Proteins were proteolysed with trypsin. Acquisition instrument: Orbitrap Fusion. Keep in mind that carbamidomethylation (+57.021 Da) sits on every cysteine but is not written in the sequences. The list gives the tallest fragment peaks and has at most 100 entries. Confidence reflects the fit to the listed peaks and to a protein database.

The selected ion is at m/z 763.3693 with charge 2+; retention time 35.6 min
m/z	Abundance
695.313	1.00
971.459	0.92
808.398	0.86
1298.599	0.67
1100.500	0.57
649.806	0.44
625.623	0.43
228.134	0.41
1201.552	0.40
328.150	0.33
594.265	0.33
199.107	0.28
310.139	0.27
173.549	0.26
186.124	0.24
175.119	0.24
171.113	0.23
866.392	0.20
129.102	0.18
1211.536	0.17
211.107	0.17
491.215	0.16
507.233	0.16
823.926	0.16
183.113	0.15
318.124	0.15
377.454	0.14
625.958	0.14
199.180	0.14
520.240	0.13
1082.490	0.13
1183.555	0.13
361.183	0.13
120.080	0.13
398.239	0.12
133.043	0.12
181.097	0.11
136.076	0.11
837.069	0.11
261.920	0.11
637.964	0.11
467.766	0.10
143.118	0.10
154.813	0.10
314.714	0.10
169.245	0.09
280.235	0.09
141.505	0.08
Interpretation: LNPTEYLTSTACR
Probability: 0.99
Share of listed intensity explained: 68%
Cleavages seen: 9 of 12
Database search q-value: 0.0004
Measured neutral mass: 1524.724 Da
What each peak is: 175.119 is y1+, 507.233 is y4+, 594.265 is y5+, 695.313 is y6+, 808.398 is y7+, 971.459 is y8+, 1100.500 is y9+, 1201.552 is y10+, 1298.599 is y11+, 649.806 is y11++, 228.134 is b2+, 318.124 is y2-NH3+, 1082.490 is y9-H2O+, 211.107 is b2-NH3+, 171.113 is int(PT-CO), 181.097 is int(PT-H2O), 199.107 is int(PT), 310.139 is int(PTE-H2O), 328.150 is int(PTE), 491.215 is int(PTEY), 133.043 is immonium C(cam), 136.076 is immonium Y